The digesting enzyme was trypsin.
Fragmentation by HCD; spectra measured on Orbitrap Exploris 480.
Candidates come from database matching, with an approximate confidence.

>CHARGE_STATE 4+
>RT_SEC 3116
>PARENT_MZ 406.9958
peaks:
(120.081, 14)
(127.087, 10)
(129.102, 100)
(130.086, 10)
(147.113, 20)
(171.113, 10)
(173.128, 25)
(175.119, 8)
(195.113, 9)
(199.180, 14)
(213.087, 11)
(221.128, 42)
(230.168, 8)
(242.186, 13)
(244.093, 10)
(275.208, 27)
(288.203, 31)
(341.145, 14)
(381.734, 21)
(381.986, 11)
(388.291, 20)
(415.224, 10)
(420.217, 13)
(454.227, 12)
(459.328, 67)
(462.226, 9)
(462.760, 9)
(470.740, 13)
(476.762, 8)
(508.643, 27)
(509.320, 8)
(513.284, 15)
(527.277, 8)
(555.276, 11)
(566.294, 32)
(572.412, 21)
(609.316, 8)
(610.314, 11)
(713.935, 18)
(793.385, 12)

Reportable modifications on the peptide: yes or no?
No.

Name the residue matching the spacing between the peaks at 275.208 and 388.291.
The step is 113.083; leucine or isoleucine (L/I) has residue mass 113.084 and matches it.

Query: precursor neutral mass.
1623.954 Da, i.e. (m/z − 1.00728) × 4.

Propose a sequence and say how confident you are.
TPDQLKEQLLALKK [0.99]

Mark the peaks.
y1-H2O (129.102), y4 (459.328), y2 (275.208), y13(3+) (508.643), y5 (572.412), y13(4+) (381.734), y1 (147.113), y3 (388.291), y12(2+) (713.935), internal PDQ (341.145), b8(2+) (470.740), internal PDQL (454.227), b5 (555.276), y13(4+) isotope (381.986), y1-NH3 (130.086), a2 (171.113), b8-NH3(2+) (462.226), y4(2+) (230.168), b9(2+) (527.277)